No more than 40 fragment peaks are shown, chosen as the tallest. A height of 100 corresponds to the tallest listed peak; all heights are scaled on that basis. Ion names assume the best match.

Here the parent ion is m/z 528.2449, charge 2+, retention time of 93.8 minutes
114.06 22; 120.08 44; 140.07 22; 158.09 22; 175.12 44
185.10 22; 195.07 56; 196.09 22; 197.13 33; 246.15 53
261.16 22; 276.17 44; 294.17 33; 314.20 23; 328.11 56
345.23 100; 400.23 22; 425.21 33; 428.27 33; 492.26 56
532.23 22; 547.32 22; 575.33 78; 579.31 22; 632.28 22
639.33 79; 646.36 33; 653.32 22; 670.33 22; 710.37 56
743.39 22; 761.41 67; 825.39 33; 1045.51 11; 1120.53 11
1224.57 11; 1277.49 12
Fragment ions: y3 at 345.23, y5 at 639.33, y5-64 at 575.33, b3-18 at 328.11, y4 at 492.26, y6 at 710.37, y2 at 246.15, imm. F at 120.08, y1 at 175.12, y7 at 825.39
Likeliest peptide: ETDAFM(+15.99)VAR - 99%
Mods: oxidation on M6
Elemental formula: C44H70N12O16S
Monoisotopic mass: 1054.4753 Da
Precursor error: -0.1 ppm
Intensity explained: 46%
Bond coverage: 7 of 8
Measured neutral mass: 1054.475 Da

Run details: Sample conditions: organism: Hordeum vulgare; strain: Golden Promise; material: embryo; extract: phosphopeptide enrichment (HAMMOC, titania). Digestion was done with trypsin. MS used: TripleTOF 5600.